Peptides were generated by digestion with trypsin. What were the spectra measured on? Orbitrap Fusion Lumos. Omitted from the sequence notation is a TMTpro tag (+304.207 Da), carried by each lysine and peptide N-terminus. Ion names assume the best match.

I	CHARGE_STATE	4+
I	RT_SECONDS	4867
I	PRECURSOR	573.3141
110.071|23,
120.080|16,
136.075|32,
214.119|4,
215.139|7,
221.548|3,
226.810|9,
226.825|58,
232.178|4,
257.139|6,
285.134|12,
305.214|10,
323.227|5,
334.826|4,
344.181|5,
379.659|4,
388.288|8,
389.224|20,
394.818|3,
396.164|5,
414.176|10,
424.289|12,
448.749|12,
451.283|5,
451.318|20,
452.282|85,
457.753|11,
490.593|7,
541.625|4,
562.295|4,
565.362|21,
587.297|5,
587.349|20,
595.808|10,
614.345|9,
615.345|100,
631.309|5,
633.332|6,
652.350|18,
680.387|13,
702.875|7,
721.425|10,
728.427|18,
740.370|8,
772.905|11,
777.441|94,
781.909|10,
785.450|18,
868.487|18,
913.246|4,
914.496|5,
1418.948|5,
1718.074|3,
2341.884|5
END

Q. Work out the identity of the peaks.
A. y1 +K = 451.318; y2 +N = 565.362; y3 +D = 680.387; y4 +P = 777.441; y4²⁺ = 389.224; y5 +H = 914.496; y5²⁺ = 457.753; y7²⁺ +EF = 595.808; y8²⁺ +L = 652.350; y9²⁺ +T = 702.875; y11²⁺ +GT = 781.909; b1 +F = 452.282; b2 +Y = 615.345; b3 +L = 728.427; b4 +G = 785.450; y5-H2O²⁺ = 448.749; y7-NH3²⁺ = 587.297; y11-H2O²⁺ = 772.905; b5-H2O = 868.487; a1 = 424.289; a2 = 587.349; TL internal = 215.139; FH-CO internal = 257.139; FH internal = 285.134; TLE internal = 344.181; EFH-H2O internal = 396.164; EFH internal = 414.176; imm H = 110.071; imm F = 120.080; imm Y = 136.075; cleaved tag = 305.214

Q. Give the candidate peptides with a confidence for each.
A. FYLGTTLEFHPDNK [very high]